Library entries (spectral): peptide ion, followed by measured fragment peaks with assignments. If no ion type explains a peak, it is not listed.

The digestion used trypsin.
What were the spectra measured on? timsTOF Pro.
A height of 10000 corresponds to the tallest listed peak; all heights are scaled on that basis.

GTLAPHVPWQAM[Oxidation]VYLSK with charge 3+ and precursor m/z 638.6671
(510.289 10000) (y4); (1642.847 9526) (y14); (1755.923 9136) (y15); (1174.629 6416) (y10-CH4SO); (676.377 6064) (b7); (756.387 5039) (y6); (609.362 3977) (y5); (1238.618 3779) (y10); (306.155 3542) (APH internal); (692.399 3228) (y6-CH4SO);
(419.237 3149) (LAPH internal); (579.808 3071) (b11²⁺); (338.686 2952) (b7²⁺); (469.242 2795) (y8-H2O²⁺); (956.488 2637) (y8 isotope); (737.874 2323) (y12²⁺); (745.377 2323) (PHVPWQ internal); (955.489 2284) (y8); (669.355 2244) (y11²⁺); (694.339 2166) (b13-NH3²⁺);
(630.268 2126) (PWQAM[Oxidation] internal); (611.304 2047) (y10-NH3²⁺)
Estimated probability: 99%

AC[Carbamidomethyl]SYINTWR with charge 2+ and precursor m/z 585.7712
(939.465 10000) (y7); (689.371 8086) (y5); (852.433 4272) (y6); (576.288 4160) (y4); (921.450 1370) (y7-H2O); (672.345 1160) (y5-NH3); (445.221 955) (y3-NH3); (559.257 792) (y4-NH3); (361.195 758) (y2); (344.168 565) (y2-NH3);
(364.187 553) (SYI internal); (462.242 536) (y3); (541.251 381) (y8-H2O²⁺); (470.236 335) (y7²⁺); (1099.490 318) (y8); (411.134 247) (C[Carbamidomethyl]SY internal); (232.071 239) (b2); (524.216 239) (C[Carbamidomethyl]SYI internal); (216.096 214) (NT internal)
Estimated probability: 99%